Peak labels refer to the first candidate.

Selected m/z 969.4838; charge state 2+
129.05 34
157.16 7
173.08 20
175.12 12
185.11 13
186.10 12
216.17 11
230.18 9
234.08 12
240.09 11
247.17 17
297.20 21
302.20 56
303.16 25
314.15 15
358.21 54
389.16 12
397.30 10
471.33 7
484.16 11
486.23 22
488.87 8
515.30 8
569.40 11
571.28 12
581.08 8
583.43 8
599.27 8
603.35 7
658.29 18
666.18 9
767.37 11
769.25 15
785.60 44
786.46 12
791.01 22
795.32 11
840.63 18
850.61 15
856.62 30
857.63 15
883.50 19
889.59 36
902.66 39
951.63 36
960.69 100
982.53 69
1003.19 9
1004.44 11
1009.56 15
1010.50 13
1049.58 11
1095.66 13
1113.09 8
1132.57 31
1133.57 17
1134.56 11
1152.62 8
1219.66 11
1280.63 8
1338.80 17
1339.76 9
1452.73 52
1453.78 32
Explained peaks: 234.08 is y2, 397.30 is y3, 484.16 is y4, 571.28 is y5, 658.29 is y6, 982.53 is y9, 1095.66 is y10, 1452.73 is y13, 791.01 is y14(2+), 883.50 is y16(2+), 173.08 is b2, 230.18 is b3, 358.21 is b4, 486.23 is b5, 583.43 is b6, 1152.62 is b11, 1280.63 is b12, 129.05 is y1-18, 216.17 is y2-18, 769.25 is y7-17, 960.69 is precursor-18(2+), 1453.78 is y13 iso1
ID: TAGQKPEMLPVQSSSYSK
P(correct): 99%
Runners-up: n/a
Precursor mass error: -1.7 ppm | Explained intensity: 45% | Bond coverage: 13 of 17 | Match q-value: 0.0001

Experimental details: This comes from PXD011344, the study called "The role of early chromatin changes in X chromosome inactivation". The biological source of the sample is Mus musculus. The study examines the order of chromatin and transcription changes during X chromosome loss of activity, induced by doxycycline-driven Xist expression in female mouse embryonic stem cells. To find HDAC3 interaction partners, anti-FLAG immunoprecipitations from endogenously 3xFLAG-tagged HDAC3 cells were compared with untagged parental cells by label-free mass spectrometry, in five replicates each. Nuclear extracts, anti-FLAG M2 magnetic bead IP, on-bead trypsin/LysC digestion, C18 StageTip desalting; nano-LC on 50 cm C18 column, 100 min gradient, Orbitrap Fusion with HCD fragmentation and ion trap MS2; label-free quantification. Sample conditions: strain: TX1072 female embryonic stem cell line or derived clone; material: embryonic stem cell nuclear extract; extract: anti-FLAG immunoprecipitation, on-bead digest. Proteolysis: trypsin. Spectra from Orbitrap Fusion, fragmentation method HCD. The fragment scans are low resolution (about ±0.5 m/z).